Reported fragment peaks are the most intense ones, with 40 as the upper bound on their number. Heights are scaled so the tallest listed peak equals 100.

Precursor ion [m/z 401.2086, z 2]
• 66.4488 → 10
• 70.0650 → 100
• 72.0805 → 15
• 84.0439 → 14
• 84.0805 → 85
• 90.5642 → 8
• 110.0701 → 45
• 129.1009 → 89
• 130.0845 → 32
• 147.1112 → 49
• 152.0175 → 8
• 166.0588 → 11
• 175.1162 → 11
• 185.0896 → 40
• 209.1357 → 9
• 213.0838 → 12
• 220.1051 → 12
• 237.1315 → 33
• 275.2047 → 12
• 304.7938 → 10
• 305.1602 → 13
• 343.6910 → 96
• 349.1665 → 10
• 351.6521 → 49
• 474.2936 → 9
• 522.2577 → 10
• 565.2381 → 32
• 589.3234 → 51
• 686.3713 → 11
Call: DPDAQKK, 90%
Mods: none
Error: -0.2 ppm
Intensity explained: 68%
Bond coverage: 5 of 6
Organism: Rattus norvegicus
Precursor neutral mass: 800.403 Da
Residues the ladder does not order: A4-Q5
Assignments: {"y1": 147.1112, "y2": 275.2047, "y4": 474.2936, "y5": 589.3234, "y6": 686.3713, "y6++": 343.6910, "b2": 213.0838, "y1-H2O": 129.1009, "y1-NH3": 130.0845, "a2": 185.0896, "imm P": 70.0650, "imm Q-NH3": 84.0439, "imm K-NH3": 84.0805}

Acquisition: Species in the dataset: Macaca mulatta and Rattus norvegicus. Conditions of this sample: material: dorsolateral prefrontal cortex; time: 28.6 years of age; age group: aged; extract: heat-stable fraction, total lysate (unenriched). Cleavage enzyme: trypsin. What were the spectra measured on? Q Exactive.